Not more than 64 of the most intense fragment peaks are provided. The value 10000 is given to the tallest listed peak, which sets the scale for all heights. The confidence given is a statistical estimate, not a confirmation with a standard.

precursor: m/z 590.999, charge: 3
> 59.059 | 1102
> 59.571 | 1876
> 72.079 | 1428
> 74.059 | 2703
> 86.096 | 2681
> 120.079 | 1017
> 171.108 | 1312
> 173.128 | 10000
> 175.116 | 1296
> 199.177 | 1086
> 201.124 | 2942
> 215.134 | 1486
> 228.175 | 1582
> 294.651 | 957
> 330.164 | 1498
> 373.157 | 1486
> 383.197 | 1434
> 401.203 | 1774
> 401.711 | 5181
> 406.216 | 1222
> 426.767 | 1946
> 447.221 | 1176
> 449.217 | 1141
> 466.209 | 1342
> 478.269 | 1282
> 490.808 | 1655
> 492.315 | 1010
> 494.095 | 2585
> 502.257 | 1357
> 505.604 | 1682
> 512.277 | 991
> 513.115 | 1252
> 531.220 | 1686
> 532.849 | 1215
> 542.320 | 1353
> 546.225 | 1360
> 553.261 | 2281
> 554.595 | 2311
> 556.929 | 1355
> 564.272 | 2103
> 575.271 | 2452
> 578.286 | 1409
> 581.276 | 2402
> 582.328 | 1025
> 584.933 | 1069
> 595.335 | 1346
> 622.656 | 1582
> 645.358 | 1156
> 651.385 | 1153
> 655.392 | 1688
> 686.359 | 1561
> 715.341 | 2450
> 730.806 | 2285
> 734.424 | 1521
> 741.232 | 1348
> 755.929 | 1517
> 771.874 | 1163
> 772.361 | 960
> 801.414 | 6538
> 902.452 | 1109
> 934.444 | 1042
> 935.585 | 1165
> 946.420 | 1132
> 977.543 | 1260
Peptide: SIELVLLTTPTTPTER
Est. probability: 0.99
Modified residues: none; Theoretical neutral mass: 1769.9775 Da; Bond coverage: 8 of 15; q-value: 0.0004; From protein: Indole-3-glycerol phosphate lyase (L484_012558, W9QCL1); Position in protein: 220-235; Stretches of unproven order: S1-I2, L4-V5, L7-T8, P10-T12, P13-E15
What each peak is: 173.13 = a2, 801.41 = y7, 201.12 = b2, 74.06 = imm T, 86.10 = imm L/I, 401.20 = y7(2+), 655.39 = b6, 686.36 = y6-H2O, 330.16 = b3, 72.08 = imm V, 502.26 = y4, 542.32 = b5, 175.12 = y1, 902.45 = y8

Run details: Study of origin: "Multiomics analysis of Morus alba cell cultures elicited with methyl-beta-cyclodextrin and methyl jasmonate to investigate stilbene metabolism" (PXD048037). The sample under study is from Morus alba. Experimental condition: material: suspension culture cells; extract: total protein, phenol extraction, tryptic digest; time: 24 h. Protein cleavage by trypsin. The measurements used 6550 iFunnel Q-TOF LC/MS as the mass spectrometer and CID for fragmentation.